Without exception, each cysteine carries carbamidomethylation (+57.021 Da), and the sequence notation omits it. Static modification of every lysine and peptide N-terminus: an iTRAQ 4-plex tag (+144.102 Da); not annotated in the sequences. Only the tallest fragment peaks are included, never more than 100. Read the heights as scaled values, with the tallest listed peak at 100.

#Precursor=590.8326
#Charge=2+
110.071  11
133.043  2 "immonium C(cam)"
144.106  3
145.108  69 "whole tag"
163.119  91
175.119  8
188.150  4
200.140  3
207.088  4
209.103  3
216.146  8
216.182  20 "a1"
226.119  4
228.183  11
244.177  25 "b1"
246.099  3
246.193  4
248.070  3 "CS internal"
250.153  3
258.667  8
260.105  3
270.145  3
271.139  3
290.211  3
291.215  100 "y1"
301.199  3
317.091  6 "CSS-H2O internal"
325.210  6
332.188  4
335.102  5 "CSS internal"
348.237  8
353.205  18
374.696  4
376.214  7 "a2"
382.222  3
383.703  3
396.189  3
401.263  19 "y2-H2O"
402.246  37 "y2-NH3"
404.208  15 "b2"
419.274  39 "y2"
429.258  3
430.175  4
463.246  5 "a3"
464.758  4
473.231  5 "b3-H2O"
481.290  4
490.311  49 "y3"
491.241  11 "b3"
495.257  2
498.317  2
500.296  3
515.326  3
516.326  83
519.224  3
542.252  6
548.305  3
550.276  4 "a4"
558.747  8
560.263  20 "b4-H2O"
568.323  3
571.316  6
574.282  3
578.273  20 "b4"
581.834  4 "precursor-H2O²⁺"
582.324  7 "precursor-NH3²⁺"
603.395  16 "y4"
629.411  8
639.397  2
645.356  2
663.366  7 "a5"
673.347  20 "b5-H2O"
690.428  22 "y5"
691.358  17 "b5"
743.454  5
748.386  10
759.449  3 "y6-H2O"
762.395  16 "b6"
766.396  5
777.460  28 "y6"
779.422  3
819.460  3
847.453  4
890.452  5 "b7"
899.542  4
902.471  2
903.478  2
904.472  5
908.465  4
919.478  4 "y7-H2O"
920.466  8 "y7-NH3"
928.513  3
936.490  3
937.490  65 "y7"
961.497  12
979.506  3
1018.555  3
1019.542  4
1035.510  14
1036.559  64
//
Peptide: VCSSLAQK
Confidence in the match: 0.99
Modified residues: only the fixed ones | Chemical formula: C44[13C]6H89N13[15N]2O15S | Calculated mass: 1179.6525 Da | Mass error: -1.6 ppm | Explained intensity: 56% | Cleavages seen: 7 of 7 | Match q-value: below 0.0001 | From protein: Tektin-like protein 1 (Tektl1, Q9D4K7) | Position in protein: 332-339 | Organism: Mus musculus | Order taken from the database: none

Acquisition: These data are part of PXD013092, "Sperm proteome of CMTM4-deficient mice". Sample organism: Mus musculus. Recorded for this sample: material: sperm; itraq mix: Cmtm4 knockout and wild type. Proteins were digested with trypsin. Analysis was carried out on Q Exactive.